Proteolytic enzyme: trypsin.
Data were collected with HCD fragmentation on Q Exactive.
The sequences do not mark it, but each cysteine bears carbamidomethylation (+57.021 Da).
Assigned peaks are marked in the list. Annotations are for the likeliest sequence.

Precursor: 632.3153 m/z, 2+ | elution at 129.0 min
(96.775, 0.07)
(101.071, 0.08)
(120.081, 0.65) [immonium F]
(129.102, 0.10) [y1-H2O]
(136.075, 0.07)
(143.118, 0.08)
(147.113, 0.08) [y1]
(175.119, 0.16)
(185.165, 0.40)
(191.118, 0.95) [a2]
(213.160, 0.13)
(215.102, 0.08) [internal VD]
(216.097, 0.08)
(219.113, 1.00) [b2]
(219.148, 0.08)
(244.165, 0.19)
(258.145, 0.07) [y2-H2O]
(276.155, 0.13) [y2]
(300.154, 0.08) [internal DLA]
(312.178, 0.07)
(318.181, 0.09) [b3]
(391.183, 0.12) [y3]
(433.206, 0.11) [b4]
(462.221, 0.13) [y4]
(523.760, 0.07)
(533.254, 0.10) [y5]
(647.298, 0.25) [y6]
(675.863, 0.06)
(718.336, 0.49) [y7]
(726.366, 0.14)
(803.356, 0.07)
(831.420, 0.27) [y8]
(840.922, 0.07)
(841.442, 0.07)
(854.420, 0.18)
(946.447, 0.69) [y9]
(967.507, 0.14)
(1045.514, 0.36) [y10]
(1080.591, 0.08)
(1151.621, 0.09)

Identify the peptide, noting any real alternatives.
AFVDLANAADEK, firm, 99%